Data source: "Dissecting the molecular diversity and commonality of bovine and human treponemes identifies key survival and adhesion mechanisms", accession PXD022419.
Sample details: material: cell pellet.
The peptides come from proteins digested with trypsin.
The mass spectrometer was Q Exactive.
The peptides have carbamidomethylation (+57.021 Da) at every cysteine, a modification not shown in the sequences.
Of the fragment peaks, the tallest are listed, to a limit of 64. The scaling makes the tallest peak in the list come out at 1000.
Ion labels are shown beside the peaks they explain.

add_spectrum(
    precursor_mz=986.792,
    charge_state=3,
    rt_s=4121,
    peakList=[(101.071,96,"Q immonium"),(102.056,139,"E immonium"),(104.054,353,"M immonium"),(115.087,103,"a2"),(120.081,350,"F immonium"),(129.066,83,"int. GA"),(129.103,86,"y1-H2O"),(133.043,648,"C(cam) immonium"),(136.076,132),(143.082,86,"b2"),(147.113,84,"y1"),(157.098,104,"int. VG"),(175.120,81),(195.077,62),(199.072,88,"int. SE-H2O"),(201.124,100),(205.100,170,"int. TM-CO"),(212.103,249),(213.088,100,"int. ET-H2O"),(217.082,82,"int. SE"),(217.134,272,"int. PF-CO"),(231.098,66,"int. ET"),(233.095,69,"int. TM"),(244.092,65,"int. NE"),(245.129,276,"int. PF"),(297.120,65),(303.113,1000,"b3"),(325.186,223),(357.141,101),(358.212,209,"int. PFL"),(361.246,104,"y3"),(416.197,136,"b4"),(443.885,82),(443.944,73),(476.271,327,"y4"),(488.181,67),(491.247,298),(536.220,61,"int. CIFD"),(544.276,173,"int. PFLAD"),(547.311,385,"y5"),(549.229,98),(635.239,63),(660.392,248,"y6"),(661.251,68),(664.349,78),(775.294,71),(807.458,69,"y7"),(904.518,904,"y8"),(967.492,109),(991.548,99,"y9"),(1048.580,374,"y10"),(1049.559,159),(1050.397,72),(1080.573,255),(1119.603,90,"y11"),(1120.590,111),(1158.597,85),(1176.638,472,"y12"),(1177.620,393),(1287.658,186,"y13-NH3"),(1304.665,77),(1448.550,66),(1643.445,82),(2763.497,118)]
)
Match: AACIFDNEEVGSETMQGAGSPFLADTLK [high]
Modified residues: only the fixed ones | Formula: C126H196N32O46S2 | Calculated monoisotopic mass: 2957.3423 Da | Intensity explained: 70% | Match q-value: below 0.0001 | Source protein: M18 family aminopeptidase (HMPREF9195_01583, A0AA87NQY1) | Protein positions: 262-289 | Measured neutral mass: 2957.354 Da